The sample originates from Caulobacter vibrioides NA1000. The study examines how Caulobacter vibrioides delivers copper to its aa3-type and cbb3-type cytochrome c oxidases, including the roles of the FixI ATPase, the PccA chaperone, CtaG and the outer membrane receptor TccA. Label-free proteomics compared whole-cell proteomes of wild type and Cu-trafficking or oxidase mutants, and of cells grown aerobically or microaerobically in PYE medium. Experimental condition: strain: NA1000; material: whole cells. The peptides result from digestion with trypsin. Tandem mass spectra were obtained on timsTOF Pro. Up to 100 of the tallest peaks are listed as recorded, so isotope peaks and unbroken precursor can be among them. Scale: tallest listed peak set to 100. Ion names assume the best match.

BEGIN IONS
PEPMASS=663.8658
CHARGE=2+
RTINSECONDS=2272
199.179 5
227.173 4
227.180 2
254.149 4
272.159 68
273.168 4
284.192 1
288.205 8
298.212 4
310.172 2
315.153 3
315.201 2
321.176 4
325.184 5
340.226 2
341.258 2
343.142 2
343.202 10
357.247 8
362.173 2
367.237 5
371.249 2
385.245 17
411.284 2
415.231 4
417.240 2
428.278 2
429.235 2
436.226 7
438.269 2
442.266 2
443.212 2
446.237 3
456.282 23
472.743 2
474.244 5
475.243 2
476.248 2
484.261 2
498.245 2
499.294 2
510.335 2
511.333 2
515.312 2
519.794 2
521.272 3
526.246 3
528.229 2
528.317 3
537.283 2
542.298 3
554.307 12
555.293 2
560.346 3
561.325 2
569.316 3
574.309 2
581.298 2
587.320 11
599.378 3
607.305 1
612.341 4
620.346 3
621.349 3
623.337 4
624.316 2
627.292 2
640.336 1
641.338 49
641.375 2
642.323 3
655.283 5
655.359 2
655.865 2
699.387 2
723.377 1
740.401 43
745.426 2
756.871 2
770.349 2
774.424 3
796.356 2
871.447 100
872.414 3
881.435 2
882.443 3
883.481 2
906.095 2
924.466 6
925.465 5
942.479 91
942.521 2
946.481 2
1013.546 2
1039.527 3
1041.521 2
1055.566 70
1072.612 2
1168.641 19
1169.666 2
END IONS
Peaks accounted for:
  288.21 y2 +LR
  417.24 y3 +E
  554.31 y4 +H
  641.34 y5 +S
  740.40 y6 +V
  871.45 y7 +M
  436.23 y7 2+
  942.48 y8 +A
  1055.57 y9 +I
  1168.64 y10 +L
  620.35 y11 2+ +A
  272.16 b3 +SAL
  385.25 b4 +I
  456.28 b5 +A
  587.32 b6 +M
  1039.53 b10
  537.28 y4-NH3
  623.34 y5-H2O
  624.32 y5-NH3
  723.38 y6-NH3
  924.47 y8-H2O
  254.15 b3-H2O
  367.24 b4-H2O
  438.27 b5-H2O
  569.32 b6-H2O
  357.25 a4
  655.36 p-NH3 2+
  298.21 internal ALI
  655.87 p-NH3 2+ M+1
  925.47 y8-H2O M+1
Peptide: SALIAMVSHELR
Estimated confidence: 99%
PTMs: none; Chemical formula: C57H99N17O17S; Intensity explained: 77%; Bond coverage: 10 of 11; Protein: histidine kinase (CCNA_01777, A0A0H3C7D7); Species: Caulobacter vibrioides; Measured neutral mass: 1325.717 Da